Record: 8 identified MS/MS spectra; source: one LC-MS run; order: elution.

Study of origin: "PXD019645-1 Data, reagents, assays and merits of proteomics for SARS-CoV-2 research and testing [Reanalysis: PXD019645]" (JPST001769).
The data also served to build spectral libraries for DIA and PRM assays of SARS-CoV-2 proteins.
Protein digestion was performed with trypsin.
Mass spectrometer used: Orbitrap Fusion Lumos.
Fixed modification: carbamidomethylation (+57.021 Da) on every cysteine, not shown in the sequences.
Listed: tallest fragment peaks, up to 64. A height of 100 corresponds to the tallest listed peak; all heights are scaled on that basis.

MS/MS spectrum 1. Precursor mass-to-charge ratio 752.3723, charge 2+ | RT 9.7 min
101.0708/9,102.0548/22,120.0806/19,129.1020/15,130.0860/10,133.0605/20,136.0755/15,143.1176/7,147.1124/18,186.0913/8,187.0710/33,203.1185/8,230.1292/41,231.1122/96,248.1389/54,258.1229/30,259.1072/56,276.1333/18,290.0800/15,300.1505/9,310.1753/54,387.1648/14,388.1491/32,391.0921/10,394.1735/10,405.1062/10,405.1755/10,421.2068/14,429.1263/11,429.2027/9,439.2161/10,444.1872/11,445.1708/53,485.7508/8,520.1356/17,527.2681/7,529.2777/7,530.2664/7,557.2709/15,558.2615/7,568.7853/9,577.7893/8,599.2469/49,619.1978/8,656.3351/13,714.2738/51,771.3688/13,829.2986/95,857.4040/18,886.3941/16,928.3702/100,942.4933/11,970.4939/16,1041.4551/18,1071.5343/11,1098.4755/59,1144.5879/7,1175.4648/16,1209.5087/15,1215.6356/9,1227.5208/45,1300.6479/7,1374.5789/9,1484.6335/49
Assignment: RPICSGWLTTAGAN (confidence 90%)
Calculated monoisotopic mass: 1502.7300 Da
Identified fragments:
101.0708/9 = ?,102.0548/22 = ?,120.0806/19 = ?,129.1020/15 = ?,130.0860/10 = ?,133.0605/20 = y1,136.0755/15 = ?,143.1176/7 = ?,147.1124/18 = ?,186.0913/8 = ?,187.0710/33 = y2-17,203.1185/8 = ?,230.1292/41 = ?,231.1122/96 = ?,248.1389/54 = ?,258.1229/30 = ?,259.1072/56 = ?,276.1333/18 = ?,290.0800/15 = ?,300.1505/9 = ?,310.1753/54 = ?,387.1648/14 = ?,388.1491/32 = ?,391.0921/10 = ?,394.1735/10 = ?,405.1062/10 = ?,405.1755/10 = ?,421.2068/14 = ?,429.1263/11 = ?,429.2027/9 = b7^2,439.2161/10 = ?,444.1872/11 = ?,445.1708/53 = ?,485.7508/8 = b8^2,520.1356/17 = ?,527.2681/7 = b4,529.2777/7 = ?,530.2664/7 = ?,557.2709/15 = ?,558.2615/7 = ?,568.7853/9 = ?,577.7893/8 = b10-18^2,599.2469/49 = ?,619.1978/8 = ?,656.3351/13 = ?,714.2738/51 = ?,771.3688/13 = ?,829.2986/95 = ?,857.4040/18 = b7,886.3941/16 = ?,928.3702/100 = ?,942.4933/11 = a8,970.4939/16 = b8,1041.4551/18 = ?,1071.5343/11 = b9,1098.4755/59 = ?,1144.5879/7 = ?,1175.4648/16 = ?,1209.5087/15 = ?,1215.6356/9 = ?,1227.5208/45 = ?,1300.6479/7 = b12,1374.5789/9 = ?,1484.6335/49 = ?

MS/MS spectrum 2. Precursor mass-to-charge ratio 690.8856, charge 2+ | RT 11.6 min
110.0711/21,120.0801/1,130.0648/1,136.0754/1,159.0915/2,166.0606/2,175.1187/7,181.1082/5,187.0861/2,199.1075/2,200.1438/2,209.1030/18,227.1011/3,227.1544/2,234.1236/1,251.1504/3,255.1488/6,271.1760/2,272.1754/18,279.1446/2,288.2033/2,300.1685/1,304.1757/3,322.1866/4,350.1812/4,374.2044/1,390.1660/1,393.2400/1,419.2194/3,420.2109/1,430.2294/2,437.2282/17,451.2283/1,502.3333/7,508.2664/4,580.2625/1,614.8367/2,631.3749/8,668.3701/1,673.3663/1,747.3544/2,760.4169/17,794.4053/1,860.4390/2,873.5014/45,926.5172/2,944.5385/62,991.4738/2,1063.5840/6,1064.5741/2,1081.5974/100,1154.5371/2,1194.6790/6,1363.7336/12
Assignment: WIHALEETILR (confidence 99%)
Calculated monoisotopic mass: 1379.7561 Da
Identified fragments:
110.0711/21 = imm. H,120.0801/1 = ?,130.0648/1 = ?,136.0754/1 = ?,159.0915/2 = imm. W,166.0606/2 = ?,175.1187/7 = y1,181.1082/5 = internal HA-28,187.0861/2 = ?,199.1075/2 = ?,200.1438/2 = ?,209.1030/18 = internal HA,227.1011/3 = ?,227.1544/2 = ?,234.1236/1 = ?,251.1504/3 = internal IH,255.1488/6 = ?,271.1760/2 = y2-17,272.1754/18 = a2,279.1446/2 = ?,288.2033/2 = y2,300.1685/1 = b2,304.1757/3 = ?,322.1866/4 = internal IHA,350.1812/4 = ?,374.2044/1 = ?,390.1660/1 = ?,393.2400/1 = ?,419.2194/3 = b3-18,420.2109/1 = ?,430.2294/2 = ?,437.2282/17 = b3,451.2283/1 = internal HALE,502.3333/7 = y4,508.2664/4 = b4,580.2625/1 = ?,614.8367/2 = ?,631.3749/8 = y5,668.3701/1 = ?,673.3663/1 = ?,747.3544/2 = ?,760.4169/17 = y6,794.4053/1 = ?,860.4390/2 = ?,873.5014/45 = y7,926.5172/2 = ?,944.5385/62 = y8,991.4738/2 = ?,1063.5840/6 = y9-18,1064.5741/2 = y9-17,1081.5974/100 = y9,1154.5371/2 = ?,1194.6790/6 = y10,1363.7336/12 = ?

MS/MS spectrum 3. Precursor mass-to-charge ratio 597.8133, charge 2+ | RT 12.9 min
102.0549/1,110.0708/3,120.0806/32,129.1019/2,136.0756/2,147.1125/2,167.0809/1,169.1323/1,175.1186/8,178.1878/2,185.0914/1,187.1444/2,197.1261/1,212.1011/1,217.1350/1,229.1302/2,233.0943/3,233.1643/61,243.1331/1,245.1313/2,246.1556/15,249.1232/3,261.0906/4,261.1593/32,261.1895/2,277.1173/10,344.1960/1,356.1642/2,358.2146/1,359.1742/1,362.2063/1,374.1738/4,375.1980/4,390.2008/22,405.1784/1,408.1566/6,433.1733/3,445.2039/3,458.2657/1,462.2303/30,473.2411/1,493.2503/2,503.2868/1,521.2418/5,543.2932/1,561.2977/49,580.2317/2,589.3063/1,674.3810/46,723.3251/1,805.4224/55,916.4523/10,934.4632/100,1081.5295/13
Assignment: LFEMLVSEAR (confidence 99%)
Calculated monoisotopic mass: 1193.6114 Da
Identified fragments:
102.0549/1 = imm. E,110.0708/3 = ?,120.0806/32 = imm. F,129.1019/2 = ?,136.0756/2 = ?,147.1125/2 = ?,167.0809/1 = ?,169.1323/1 = ?,175.1186/8 = y1,178.1878/2 = ?,185.0914/1 = ?,187.1444/2 = ?,197.1261/1 = ?,212.1011/1 = ?,217.1350/1 = internal ML-28,229.1302/2 = y2-17,233.0943/3 = internal EM-28,233.1643/61 = a2,243.1331/1 = ?,245.1313/2 = internal ML,246.1556/15 = y2,249.1232/3 = internal FE-28,261.0906/4 = internal EM,261.1593/32 = b2,261.1895/2 = ?,277.1173/10 = internal FE,344.1960/1 = ?,356.1642/2 = internal EML-18,358.2146/1 = ?,359.1742/1 = ?,362.2063/1 = a3,374.1738/4 = internal EML,375.1980/4 = y3,390.2008/22 = b3,405.1784/1 = ?,408.1566/6 = internal FEM,433.1733/3 = ?,445.2039/3 = y4-17,458.2657/1 = ?,462.2303/30 = y4,473.2411/1 = internal EMLV,493.2503/2 = a4,503.2868/1 = ?,521.2418/5 = b4,543.2932/1 = y5-18,561.2977/49 = y5,580.2317/2 = ?,589.3063/1 = ?,674.3810/46 = y6,723.3251/1 = ?,805.4224/55 = y7,916.4523/10 = y8-18,934.4632/100 = y8,1081.5295/13 = y9

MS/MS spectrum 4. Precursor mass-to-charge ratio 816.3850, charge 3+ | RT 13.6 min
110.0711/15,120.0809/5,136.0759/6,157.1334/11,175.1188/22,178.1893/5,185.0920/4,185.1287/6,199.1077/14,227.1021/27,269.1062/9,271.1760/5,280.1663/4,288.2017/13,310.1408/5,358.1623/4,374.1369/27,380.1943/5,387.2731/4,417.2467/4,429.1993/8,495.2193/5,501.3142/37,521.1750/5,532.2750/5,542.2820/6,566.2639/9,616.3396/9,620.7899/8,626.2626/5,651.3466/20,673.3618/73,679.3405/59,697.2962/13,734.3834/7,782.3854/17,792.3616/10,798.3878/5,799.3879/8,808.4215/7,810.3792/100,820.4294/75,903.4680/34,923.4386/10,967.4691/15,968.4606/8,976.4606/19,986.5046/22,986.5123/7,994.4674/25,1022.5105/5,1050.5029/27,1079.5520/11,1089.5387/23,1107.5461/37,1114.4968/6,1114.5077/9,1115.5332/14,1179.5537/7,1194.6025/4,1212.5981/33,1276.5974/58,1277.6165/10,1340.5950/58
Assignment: LADELHMPSLPEM[+15.9949]M[+15.9949]FGDNVLR (confidence 99%)
Calculated monoisotopic mass: 2446.1331 Da
Identified fragments:
110.0711/15 = imm. H,120.0809/5 = imm. F,136.0759/6 = ?,157.1334/11 = a2,175.1188/22 = y1,178.1893/5 = ?,185.0920/4 = internal PS,185.1287/6 = b2,199.1077/14 = internal PE-28,227.1021/27 = internal PE,269.1062/9 = internal HM,271.1760/5 = y2-17,280.1663/4 = ?,288.2017/13 = y2,310.1408/5 = ?,358.1623/4 = internal DEL,374.1369/27 = internal PEM[+15.9949],380.1943/5 = internal ELH,387.2731/4 = y3,417.2467/4 = ?,429.1993/8 = b4,495.2193/5 = internal DELH,501.3142/37 = y4,521.1750/5 = internal PEM[+15.9949]M[+15.9949],532.2750/5 = ?,542.2820/6 = b5,566.2639/9 = ?,616.3396/9 = y5,620.7899/8 = ?,626.2626/5 = ?,651.3466/20 = a6,673.3618/73 = y6,679.3405/59 = b6,697.2962/13 = ?,734.3834/7 = ?,782.3854/17 = a7,792.3616/10 = b7-18,798.3878/5 = ?,799.3879/8 = ?,808.4215/7 = ?,810.3792/100 = b7,820.4294/75 = y7,903.4680/34 = y8-64,923.4386/10 = ?,967.4691/15 = y8,968.4606/8 = ?,976.4606/19 = b9-18,986.5046/22 = ?,986.5123/7 = ?,994.4674/25 = b9,1022.5105/5 = ?,1050.5029/27 = y9-64,1079.5520/11 = a10,1089.5387/23 = b10-18,1107.5461/37 = b10,1114.4968/6 = y9,1114.5077/9 = ?,1115.5332/14 = ?,1179.5537/7 = ?,1194.6025/4 = ?,1212.5981/33 = ?,1276.5974/58 = y11-64,1277.6165/10 = ?,1340.5950/58 = y11

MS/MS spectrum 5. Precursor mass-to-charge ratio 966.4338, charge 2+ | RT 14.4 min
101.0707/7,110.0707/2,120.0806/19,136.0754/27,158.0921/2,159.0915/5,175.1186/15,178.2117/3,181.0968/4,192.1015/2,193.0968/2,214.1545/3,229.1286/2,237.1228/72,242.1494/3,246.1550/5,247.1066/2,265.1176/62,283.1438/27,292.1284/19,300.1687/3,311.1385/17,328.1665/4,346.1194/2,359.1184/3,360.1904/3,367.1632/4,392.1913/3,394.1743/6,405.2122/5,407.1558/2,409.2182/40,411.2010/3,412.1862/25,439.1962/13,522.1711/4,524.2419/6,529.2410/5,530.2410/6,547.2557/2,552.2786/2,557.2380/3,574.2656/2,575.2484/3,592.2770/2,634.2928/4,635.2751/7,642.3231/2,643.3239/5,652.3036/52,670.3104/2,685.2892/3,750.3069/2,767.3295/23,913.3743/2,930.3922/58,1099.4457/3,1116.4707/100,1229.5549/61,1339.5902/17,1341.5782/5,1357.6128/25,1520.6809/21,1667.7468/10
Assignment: TYFYQLWYDQDYAR (confidence 99%)
Calculated monoisotopic mass: 1930.8526 Da
Identified fragments:
101.0707/7 = imm. Q,110.0707/2 = ?,120.0806/19 = imm. F,136.0754/27 = imm. Y,158.0921/2 = y1-17,159.0915/5 = imm. W,175.1186/15 = y1,178.2117/3 = ?,181.0968/4 = ?,192.1015/2 = ?,193.0968/2 = ?,214.1545/3 = internal QL-28,229.1286/2 = y2-17,237.1228/72 = a2,242.1494/3 = internal QL,246.1550/5 = y2,247.1066/2 = b2-18,265.1176/62 = b2,283.1438/27 = internal YF-28,292.1284/19 = internal YQ,300.1687/3 = internal LW,311.1385/17 = internal YF,328.1665/4 = ?,346.1194/2 = ?,359.1184/3 = internal DQD,360.1904/3 = ?,367.1632/4 = ?,392.1913/3 = y3-17,394.1743/6 = b3-18,405.2122/5 = internal YQL,407.1558/2 = internal YDQ,409.2182/40 = y3,411.2010/3 = ?,412.1862/25 = b3,439.1962/13 = internal FYQ,522.1711/4 = ?,524.2419/6 = y4,529.2410/5 = ?,530.2410/6 = ?,547.2557/2 = a4,552.2786/2 = internal FYQL,557.2380/3 = b4-18,574.2656/2 = ?,575.2484/3 = b4,592.2770/2 = ?,634.2928/4 = y5-18,635.2751/7 = y5-17,642.3231/2 = ?,643.3239/5 = ?,652.3036/52 = y5,670.3104/2 = y10-18^2,685.2892/3 = b5-18,750.3069/2 = y6-17,767.3295/23 = y6,913.3743/2 = y7-17,930.3922/58 = y7,1099.4457/3 = y8-17,1116.4707/100 = y8,1229.5549/61 = y9,1339.5902/17 = ?,1341.5782/5 = ?,1357.6128/25 = y10,1520.6809/21 = y11,1667.7468/10 = y12

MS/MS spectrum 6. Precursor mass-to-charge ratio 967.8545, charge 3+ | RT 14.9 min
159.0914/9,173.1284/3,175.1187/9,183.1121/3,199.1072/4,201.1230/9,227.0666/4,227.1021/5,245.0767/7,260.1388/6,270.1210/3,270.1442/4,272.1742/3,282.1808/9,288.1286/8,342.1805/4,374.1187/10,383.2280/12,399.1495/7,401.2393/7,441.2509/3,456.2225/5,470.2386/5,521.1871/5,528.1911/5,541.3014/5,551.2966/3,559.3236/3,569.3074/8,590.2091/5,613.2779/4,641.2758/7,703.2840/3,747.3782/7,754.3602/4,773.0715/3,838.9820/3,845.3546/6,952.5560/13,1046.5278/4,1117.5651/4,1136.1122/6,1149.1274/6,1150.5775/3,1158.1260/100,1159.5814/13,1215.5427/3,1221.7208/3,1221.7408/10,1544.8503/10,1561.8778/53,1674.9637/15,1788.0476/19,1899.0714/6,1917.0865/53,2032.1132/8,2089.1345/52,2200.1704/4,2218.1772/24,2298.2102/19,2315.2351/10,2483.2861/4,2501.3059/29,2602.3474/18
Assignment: LSVTWPEGDELLPNEIRPAGTPIGALR (confidence 99%)
Calculated monoisotopic mass: 2900.5396 Da
Identified fragments:
159.0914/9 = imm. W,173.1284/3 = a2,175.1187/9 = y1,183.1121/3 = b2-18,199.1072/4 = internal TP,201.1230/9 = b2,227.0666/4 = internal DE-18,227.1021/5 = internal PE,245.0767/7 = internal DE,260.1388/6 = ?,270.1210/3 = ?,270.1442/4 = ?,272.1742/3 = ?,282.1808/9 = b3-18,288.1286/8 = ?,342.1805/4 = ?,374.1187/10 = ?,383.2280/12 = b4-18,399.1495/7 = internal PEGD,401.2393/7 = b4,441.2509/3 = ?,456.2225/5 = ?,470.2386/5 = ?,521.1871/5 = ?,528.1911/5 = internal PEGDE,541.3014/5 = ?,551.2966/3 = ?,559.3236/3 = ?,569.3074/8 = b5-18,590.2091/5 = ?,613.2779/4 = ?,641.2758/7 = internal PEGDEL,703.2840/3 = ?,747.3782/7 = ?,754.3602/4 = ?,773.0715/3 = ?,838.9820/3 = ?,845.3546/6 = ?,952.5560/13 = y10,1046.5278/4 = ?,1117.5651/4 = ?,1136.1122/6 = ?,1149.1274/6 = ?,1150.5775/3 = ?,1158.1260/100 = y22^2,1159.5814/13 = ?,1215.5427/3 = ?,1221.7208/3 = ?,1221.7408/10 = y12,1544.8503/10 = y15-17,1561.8778/53 = y15,1674.9637/15 = y16,1788.0476/19 = y17,1899.0714/6 = y18-18,1917.0865/53 = y18,2032.1132/8 = y19,2089.1345/52 = y20,2200.1704/4 = y21-18,2218.1772/24 = y21,2298.2102/19 = y22-17,2315.2351/10 = y22,2483.2861/4 = y23-18,2501.3059/29 = y23,2602.3474/18 = y24

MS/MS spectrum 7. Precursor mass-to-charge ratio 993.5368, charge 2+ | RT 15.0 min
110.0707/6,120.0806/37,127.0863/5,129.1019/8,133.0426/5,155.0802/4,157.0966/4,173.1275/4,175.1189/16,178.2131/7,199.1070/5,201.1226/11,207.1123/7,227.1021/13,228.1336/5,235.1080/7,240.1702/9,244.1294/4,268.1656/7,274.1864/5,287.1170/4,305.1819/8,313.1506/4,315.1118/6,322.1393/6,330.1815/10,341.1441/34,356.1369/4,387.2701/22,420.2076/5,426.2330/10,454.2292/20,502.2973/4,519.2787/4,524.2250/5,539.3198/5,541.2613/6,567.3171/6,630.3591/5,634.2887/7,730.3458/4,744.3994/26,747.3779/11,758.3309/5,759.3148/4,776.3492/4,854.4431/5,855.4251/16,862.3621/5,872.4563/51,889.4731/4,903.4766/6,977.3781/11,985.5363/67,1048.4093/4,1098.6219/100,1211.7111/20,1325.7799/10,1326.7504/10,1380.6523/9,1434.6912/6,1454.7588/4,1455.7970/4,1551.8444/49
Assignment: LSFSPENILIQNQDIVR (confidence 99%)
Calculated monoisotopic mass: 1985.0582 Da
Identified fragments:
110.0707/6 = ?,120.0806/37 = imm. F,127.0863/5 = ?,129.1019/8 = ?,133.0426/5 = ?,155.0802/4 = ?,157.0966/4 = ?,173.1275/4 = a2,175.1189/16 = y1,178.2131/7 = ?,199.1070/5 = internal PE-28,201.1226/11 = b2,207.1123/7 = internal SF-28,227.1021/13 = internal PE,228.1336/5 = internal NI,235.1080/7 = internal SF,240.1702/9 = ?,244.1294/4 = ?,268.1656/7 = ?,274.1864/5 = y2,287.1170/4 = ?,305.1819/8 = ?,313.1506/4 = ?,315.1118/6 = ?,322.1393/6 = internal SFS,330.1815/10 = b3-18,341.1441/34 = internal PEN,356.1369/4 = ?,387.2701/22 = y3,420.2076/5 = ?,426.2330/10 = ?,454.2292/20 = internal PENI,502.2973/4 = y4,519.2787/4 = ?,524.2250/5 = ?,539.3198/5 = ?,541.2613/6 = ?,567.3171/6 = ?,630.3591/5 = y5,634.2887/7 = ?,730.3458/4 = ?,744.3994/26 = y6,747.3779/11 = ?,758.3309/5 = b7-17,759.3148/4 = ?,776.3492/4 = ?,854.4431/5 = y7-18,855.4251/16 = y7-17,862.3621/5 = ?,872.4563/51 = y7,889.4731/4 = ?,903.4766/6 = ?,977.3781/11 = ?,985.5363/67 = y8,1048.4093/4 = ?,1098.6219/100 = y9,1211.7111/20 = y10,1325.7799/10 = ?,1326.7504/10 = ?,1380.6523/9 = ?,1434.6912/6 = ?,1454.7588/4 = ?,1455.7970/4 = ?,1551.8444/49 = y13

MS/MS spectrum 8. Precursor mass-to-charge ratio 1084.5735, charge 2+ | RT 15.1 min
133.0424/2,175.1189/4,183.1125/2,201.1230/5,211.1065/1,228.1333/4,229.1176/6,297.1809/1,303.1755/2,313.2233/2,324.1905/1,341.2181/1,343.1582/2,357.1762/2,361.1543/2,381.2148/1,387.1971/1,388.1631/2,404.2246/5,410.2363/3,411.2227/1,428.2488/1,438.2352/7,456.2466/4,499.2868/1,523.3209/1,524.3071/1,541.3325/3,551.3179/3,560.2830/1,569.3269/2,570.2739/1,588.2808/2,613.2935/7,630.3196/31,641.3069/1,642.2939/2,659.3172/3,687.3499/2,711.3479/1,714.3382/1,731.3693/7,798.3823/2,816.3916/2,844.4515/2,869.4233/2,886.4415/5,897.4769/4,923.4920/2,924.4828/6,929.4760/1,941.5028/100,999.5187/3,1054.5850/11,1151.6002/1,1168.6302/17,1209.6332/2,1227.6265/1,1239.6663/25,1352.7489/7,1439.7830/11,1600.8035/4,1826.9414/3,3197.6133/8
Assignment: EVIGGLCSLANIPLTPETQR (confidence 99%)
Calculated monoisotopic mass: 2167.1307 Da
Identified fragments:
133.0424/2 = imm. C(cam),175.1189/4 = y1,183.1125/2 = ?,201.1230/5 = a2,211.1065/1 = b2-18,228.1333/4 = internal NI,229.1176/6 = b2,297.1809/1 = ?,303.1755/2 = y2,313.2233/2 = ?,324.1905/1 = b3-18,341.2181/1 = internal IGGL,343.1582/2 = ?,357.1762/2 = ?,361.1543/2 = internal LCS,381.2148/1 = b4-18,387.1971/1 = y3-17,388.1631/2 = internal GGLC,404.2246/5 = y3,410.2363/3 = ?,411.2227/1 = ?,428.2488/1 = a5,438.2352/7 = b5-18,456.2466/4 = b5,499.2868/1 = ?,523.3209/1 = ?,524.3071/1 = ?,541.3325/3 = a6,551.3179/3 = b6-18,560.2830/1 = ?,569.3269/2 = b6,570.2739/1 = ?,588.2808/2 = ?,613.2935/7 = y5-17,630.3196/31 = y5,641.3069/1 = ?,642.2939/2 = ?,659.3172/3 = ?,687.3499/2 = ?,711.3479/1 = b7-18,714.3382/1 = y6-17,731.3693/7 = y6,798.3823/2 = b8-18,816.3916/2 = b8,844.4515/2 = y7,869.4233/2 = ?,886.4415/5 = ?,897.4769/4 = ?,923.4920/2 = y8-18,924.4828/6 = y8-17,929.4760/1 = b9,941.5028/100 = y8,999.5187/3 = ?,1054.5850/11 = y9,1151.6002/1 = y10-17,1168.6302/17 = y10,1209.6332/2 = b12-18,1227.6265/1 = ?,1239.6663/25 = y11,1352.7489/7 = y12,1439.7830/11 = y13,1600.8035/4 = ?,1826.9414/3 = y17,3197.6133/8 = ?